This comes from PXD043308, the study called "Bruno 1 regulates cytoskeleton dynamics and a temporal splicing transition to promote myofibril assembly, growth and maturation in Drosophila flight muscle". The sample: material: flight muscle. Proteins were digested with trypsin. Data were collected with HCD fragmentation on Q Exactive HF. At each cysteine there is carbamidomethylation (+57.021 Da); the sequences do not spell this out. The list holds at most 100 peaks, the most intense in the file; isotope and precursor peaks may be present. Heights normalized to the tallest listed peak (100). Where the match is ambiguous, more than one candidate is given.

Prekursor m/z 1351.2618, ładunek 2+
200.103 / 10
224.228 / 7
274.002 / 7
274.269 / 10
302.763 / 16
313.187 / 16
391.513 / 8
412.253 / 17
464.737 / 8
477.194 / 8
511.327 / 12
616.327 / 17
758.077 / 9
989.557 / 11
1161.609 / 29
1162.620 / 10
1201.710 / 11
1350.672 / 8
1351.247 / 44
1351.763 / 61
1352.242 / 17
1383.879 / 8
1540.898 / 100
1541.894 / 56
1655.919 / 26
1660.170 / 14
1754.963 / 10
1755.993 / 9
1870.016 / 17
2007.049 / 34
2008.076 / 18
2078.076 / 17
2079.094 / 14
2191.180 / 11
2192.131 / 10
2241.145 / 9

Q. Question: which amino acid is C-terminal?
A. It is arginine (R).

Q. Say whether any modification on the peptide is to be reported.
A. None to report.

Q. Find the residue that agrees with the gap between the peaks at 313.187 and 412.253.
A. The gap amounts to 99.066; the matching residue is valine (V) at residue mass 99.068.

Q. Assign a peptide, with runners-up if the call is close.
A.
* AQLVVIAHDVDPLELVLFLPALCR - very high

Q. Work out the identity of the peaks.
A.
ion	m/z
b2	200.103
b3	313.187
b4	412.253
b5	511.327
y5	616.327
y8	989.557
b11	1161.609
b11 M+1	1162.620
y10	1201.710
precursor 2+	1351.247
y13	1540.898
y13 M+1	1541.894
y14	1655.919
y15	1754.963
y16	1870.016
y17	2007.049
y18	2078.076
y18 M+1	2079.094
y19	2191.180

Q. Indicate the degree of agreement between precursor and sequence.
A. The calculated m/z comes out at 1351.2591, for an error of +2.0 ppm.